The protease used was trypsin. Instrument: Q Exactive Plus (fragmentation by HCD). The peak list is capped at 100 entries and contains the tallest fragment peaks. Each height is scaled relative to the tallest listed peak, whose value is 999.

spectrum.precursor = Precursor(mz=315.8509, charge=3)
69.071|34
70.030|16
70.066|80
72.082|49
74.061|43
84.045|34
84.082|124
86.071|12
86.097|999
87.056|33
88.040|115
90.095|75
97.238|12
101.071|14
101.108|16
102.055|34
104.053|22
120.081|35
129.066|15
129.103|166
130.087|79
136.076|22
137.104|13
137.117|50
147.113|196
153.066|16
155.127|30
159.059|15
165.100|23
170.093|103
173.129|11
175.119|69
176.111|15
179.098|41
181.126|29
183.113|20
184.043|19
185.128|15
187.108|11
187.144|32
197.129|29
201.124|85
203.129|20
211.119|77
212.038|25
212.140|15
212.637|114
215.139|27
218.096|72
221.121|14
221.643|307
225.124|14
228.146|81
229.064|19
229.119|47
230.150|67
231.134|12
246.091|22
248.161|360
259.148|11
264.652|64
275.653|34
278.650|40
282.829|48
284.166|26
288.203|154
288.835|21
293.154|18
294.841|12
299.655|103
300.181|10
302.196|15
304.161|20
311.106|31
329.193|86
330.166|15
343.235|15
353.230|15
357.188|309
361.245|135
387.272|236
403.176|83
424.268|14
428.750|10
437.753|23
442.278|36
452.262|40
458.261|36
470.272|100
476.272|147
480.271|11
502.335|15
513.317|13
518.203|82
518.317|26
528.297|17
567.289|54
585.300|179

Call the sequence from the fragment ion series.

A precursor at m/z 315.8509 with charge 3+ means a neutral mass of 944.531 Da.

In the y series, reading runs from the C-terminus and begins at water plus a proton (19.018):
y1 147.113: +128.095 = K
y2 248.161: +101.048 = T
y3 361.245: +113.084 = L/I
y4 476.272: +115.027 = D
End of the y ladder to MH+: 469.27 = a gap (residues unknown)

b series, read from the N-terminus, starting from a proton (1.007):
b2 228.146: +227.139 = a gap, perhaps A + R, or L/I + N, or Q + V
b3 357.188: +129.042 = E
b4 470.272: +113.084 = L/I
b5 585.300: +115.028 = D
Delta (MH+ - H2O - last b): 342.23 = a gap (residues unknown)

The steps fix {227.139}ELDLTK, where a mass stands for residues that they leave open. L stands for leucine or isoleucine, which have the same mass.

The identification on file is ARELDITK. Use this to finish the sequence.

- AR: calculated 227.138, observed 227.139
The peptide's calculated mass is 944.529 Da.

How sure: very high
Fragment annotation: 74.06 is y1(2+) | 84.05 is E-H2O immonium | 84.08 is K-NH3 immonium | 86.10 is L/I immonium | 88.04 is D immonium | 101.11 is K immonium | 102.06 is E immonium | 129.10 is y1-H2O | 130.09 is y1-NH3 | 147.11 is y1 | 170.09 is b3-H2O(2+) | 179.10 is b3(2+) | 181.13 is y3(2+) | 187.14 is int IT-CO | 197.13 is int IT-H2O | 201.12 is int LD-CO | 211.12 is b2-NH3 | 215.14 is int IT | 228.15 is b2 | 229.12 is int LD | 230.15 is y2-H2O | 231.13 is y2-NH3 | 248.16 is y2 | 293.15 is b5(2+) | 329.19 is a3 | 330.17 is int DIT | 343.24 is y3-H2O | 357.19 is b3 | 361.25 is y3 | 428.75 is y7-H2O(2+) | 437.75 is y7(2+) | 442.28 is a4 | 452.26 is b4-H2O | 458.26 is y4-H2O | 470.27 is b4 | 476.27 is y4 | 567.29 is b5-H2O | 585.30 is b5